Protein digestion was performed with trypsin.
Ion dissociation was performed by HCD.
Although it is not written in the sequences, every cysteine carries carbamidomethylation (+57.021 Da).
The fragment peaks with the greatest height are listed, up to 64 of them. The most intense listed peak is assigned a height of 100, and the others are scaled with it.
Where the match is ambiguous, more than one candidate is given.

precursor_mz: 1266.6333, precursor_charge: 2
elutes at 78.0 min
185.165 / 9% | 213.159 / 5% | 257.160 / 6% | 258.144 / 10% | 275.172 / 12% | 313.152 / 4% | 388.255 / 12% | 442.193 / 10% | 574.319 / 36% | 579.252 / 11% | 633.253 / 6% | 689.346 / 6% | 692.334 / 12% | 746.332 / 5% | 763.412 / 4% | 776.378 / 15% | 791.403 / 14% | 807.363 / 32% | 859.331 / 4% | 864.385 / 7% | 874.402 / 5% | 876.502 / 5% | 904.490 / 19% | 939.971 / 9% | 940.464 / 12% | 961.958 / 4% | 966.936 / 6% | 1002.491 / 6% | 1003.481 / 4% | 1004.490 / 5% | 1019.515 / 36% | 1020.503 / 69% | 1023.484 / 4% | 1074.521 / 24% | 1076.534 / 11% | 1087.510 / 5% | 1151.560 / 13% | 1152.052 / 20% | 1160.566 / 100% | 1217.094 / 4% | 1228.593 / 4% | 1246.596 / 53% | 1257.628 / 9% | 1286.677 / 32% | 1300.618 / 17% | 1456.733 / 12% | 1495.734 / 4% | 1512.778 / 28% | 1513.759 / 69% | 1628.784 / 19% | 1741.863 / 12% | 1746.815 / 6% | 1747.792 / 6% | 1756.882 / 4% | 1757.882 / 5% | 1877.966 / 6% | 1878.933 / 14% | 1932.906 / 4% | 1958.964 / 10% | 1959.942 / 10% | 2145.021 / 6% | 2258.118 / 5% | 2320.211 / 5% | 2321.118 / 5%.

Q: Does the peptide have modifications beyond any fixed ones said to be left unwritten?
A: Yes. The peptide carries the following: deamidation on N18.

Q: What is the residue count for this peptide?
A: It contains 23 residues.

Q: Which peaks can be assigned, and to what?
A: y2 +QK (275.172), y3 +I (388.255), y5 +GE (574.319), y6 +N(+0.98) (689.346), y7 +S (776.378), y9 +PF (1020.503), y11 +PE (1246.596), y13 +PL (1456.733), y14 +G (1513.759), y15 +D (1628.784), y16 +L (1741.863), y17 +H (1878.933), y17++ (939.971), y18++ +E (1004.490), y21++ +PSQ (1160.566), y22++ +I (1217.094), b2 +VI (213.159), b7 (791.403), b8 +L (904.490), b9 +D (1019.515), b10 +G (1076.534), b12 +PL (1286.677), b14 +PE (1512.778), b16 +PF (1756.882), b18 +SN(+0.98) (1958.964), b20 +GE (2145.021), b21 +I (2258.118), y2-H2O (257.160), y2-NH3 (258.144), y9-NH3 (1003.481), y11-H2O (1228.593), y21-H2O++ (1151.560), y21-NH3++ (1152.052), b9-NH3 (1002.491), b14-NH3 (1495.734), a2 (185.165), a7 (763.412), prec-H2O++ (1257.628), int. PSQ (313.152), int. PSQE (442.193), int. PSQEH (579.252), int. PFSN(+0.98)GE (633.253), int. PSQEHL (692.334), b16 M+1 (1757.882)

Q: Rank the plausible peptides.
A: VIPSQEHLDGPLPEPFSN(+0.98)GEIQK - 99%

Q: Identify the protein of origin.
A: Na(+)/H(+) exchange regulatory cofactor NHE-RF1 (Nherf1, P70441), residues 239 to 261.

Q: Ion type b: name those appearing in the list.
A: b2, b7, b8, b9, b10, b12, b14, b16, b18, b20 and b21.

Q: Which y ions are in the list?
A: y2, y3, y5, y6, y7, y9, y11, y13, y14, y15, y16, y17, y18, y21 and y22.

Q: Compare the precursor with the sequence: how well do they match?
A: Error in ppm: -0.9 (calculated m/z 1266.6345).